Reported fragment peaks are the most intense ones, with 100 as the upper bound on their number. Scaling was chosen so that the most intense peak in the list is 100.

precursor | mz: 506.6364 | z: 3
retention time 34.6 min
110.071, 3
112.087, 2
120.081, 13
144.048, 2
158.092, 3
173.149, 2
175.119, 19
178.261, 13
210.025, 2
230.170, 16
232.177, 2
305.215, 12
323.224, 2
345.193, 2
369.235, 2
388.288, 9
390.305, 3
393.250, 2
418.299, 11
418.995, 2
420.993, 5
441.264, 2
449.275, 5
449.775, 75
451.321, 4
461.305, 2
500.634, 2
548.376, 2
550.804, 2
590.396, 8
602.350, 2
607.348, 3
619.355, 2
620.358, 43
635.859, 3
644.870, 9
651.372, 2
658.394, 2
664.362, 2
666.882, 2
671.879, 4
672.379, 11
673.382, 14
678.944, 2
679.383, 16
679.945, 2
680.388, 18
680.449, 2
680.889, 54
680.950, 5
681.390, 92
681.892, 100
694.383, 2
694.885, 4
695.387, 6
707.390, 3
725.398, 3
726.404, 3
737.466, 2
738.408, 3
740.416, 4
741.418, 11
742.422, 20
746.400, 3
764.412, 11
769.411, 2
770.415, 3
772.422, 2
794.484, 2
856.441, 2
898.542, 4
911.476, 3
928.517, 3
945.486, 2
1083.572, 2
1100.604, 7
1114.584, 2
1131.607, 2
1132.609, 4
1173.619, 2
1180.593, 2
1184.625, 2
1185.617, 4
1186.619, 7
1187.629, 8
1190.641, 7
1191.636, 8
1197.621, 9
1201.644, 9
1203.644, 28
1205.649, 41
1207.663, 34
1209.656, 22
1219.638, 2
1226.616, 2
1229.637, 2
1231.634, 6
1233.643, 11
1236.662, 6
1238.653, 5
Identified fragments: 175.12: y(1)+ +R; 898.54: y(5)+; 449.78: y(5)++; 1100.60: y(7)+ +SD; 550.80: y(7)++; 418.30: b(1)+ +[TMTpro]-L; 620.36: b(3)+ +SD; 707.39: b(4)+ +S; 764.41: b(5)+ +G; 911.48: b(6)+ +F; 158.09: y(1)-NH3+; 590.40: y(2)-NH3+; 737.47: y(3)-NH3+; 369.24: y(3)-NH3++; 794.48: y(4)-NH3+; 441.26: y(5)-NH3++; 1083.57: y(7)-NH3+; 602.35: b(3)-H2O+; 746.40: b(5)-H2O+; 390.31: a(1)+; 500.63: prec-H2O+++; 112.09: immonium R-NH3; 120.08: immonium F; 305.22: whole tag
Best match: [TMTpro]-LSDSGFK[TMTpro]R
Confidence: confident
Alternatives: none found
Elemental formula: C55[13C]14H114N14[15N]4O19; Error: +1.0 ppm; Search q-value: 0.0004; Protein: Complement C5 (C5, P06684); Observed mass: 1516.887 Da; Residues the ladder does not order: S2-D3

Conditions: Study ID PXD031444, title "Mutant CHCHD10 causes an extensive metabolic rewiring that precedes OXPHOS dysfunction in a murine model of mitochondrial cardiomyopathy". Sample species: Mus musculus. The sample: material: heart. Protein digestion was performed with trypsin. How were the spectra acquired? On Orbitrap Fusion Lumos, using HCD.